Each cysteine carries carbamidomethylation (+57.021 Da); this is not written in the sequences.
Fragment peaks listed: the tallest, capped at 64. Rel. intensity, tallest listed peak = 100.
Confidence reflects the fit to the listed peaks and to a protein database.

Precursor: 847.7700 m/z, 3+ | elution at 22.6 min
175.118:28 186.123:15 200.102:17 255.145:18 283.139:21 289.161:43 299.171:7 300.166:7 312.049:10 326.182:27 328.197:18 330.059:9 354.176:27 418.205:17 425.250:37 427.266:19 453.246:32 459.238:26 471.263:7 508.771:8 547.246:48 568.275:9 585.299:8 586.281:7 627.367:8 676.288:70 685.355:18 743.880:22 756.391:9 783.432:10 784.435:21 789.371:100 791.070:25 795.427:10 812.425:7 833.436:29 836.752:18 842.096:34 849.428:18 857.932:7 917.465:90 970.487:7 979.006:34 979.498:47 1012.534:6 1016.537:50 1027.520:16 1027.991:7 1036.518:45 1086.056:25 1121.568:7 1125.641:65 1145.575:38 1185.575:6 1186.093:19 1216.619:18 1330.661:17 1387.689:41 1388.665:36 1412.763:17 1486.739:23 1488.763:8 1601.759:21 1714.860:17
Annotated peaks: y(1)+ 175.118, internal GK 186.123, internal GAA 200.102, b(3)-NH3+ 283.139, y(2)+ 289.161, internal GAAV 299.171, b(3)+ 300.166, b(4)-NH3+ 354.176, y(3)+ 418.205, b(5)-NH3+ 453.246, y(7)++ 459.238, y(8)++ 508.771, y(4)+ 547.246, b(6)-NH3+ 568.275, b(6)+ 585.299, y(5)+ 676.288, y(13)++ 743.880, y(6)+ 789.371, prec-NH3+++ 842.096, y(15)-NH3++ 849.428, y(15)++ 857.932, y(7)+ 917.465, y(18)-NH3++ 970.487, y(18)++ 979.006, y(8)+ 1016.537, y(19)-H2O++ 1027.520, y(19)-NH3++ 1027.991, y(19)++ 1036.518, y(20)++ 1086.056, y(21)++ 1121.568, y(9)+ 1145.575, y(10)+ 1216.619, y(11)+ 1330.661, y(12)+ 1387.689, y(13)+ 1486.739, y(14)+ 1601.759, y(15)+ 1714.860
Assignment: [+43.0058]-KGAAVDGGKLDVGNAEVKLEEENR [99%]
Modifications: carbamylation on the N-terminus; Formula: C105H177N33O40; Share of listed intensity explained: 67%; Bonds covered: 19 of 23; Protein match: B-cell receptor-associated protein 31 (BCAP31, P51572); Residues: 159-182; Taxon: Homo sapiens; Order not fixed by the main ion series: K1-A3, G7-K9

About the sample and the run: The origin of the sample is Homo sapiens. Proteins were proteolysed with trypsin. The peptide ions were fragmented by HCD.